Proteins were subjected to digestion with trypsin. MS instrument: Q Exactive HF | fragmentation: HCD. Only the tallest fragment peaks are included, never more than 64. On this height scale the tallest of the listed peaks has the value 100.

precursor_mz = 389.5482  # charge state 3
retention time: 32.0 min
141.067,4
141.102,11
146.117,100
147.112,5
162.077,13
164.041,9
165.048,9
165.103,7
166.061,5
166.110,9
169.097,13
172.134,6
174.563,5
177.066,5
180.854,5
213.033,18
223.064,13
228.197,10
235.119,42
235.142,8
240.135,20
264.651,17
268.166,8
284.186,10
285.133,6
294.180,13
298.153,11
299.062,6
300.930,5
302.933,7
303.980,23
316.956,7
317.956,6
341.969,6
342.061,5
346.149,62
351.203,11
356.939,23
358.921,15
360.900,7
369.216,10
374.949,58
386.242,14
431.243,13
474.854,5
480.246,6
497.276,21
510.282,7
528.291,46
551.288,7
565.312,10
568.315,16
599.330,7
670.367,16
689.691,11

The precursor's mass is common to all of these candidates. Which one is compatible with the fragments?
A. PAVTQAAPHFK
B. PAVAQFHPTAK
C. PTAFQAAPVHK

Best fit: A
Tally of matched b and y ions: 12 for A, 3 for B and 1 for C.

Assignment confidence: 99%
Peak annotations:
141.102  a2
147.112  y1
169.097  b2
240.135  AAP internal
264.651  y4^2
268.166  b3
294.180  y2
351.203  b4-18
369.216  b4
431.243  y3
480.246  b5-17
497.276  b5
510.282  y4-18
528.291  y4
551.288  b6-17
568.315  b6
599.330  y5
670.367  y6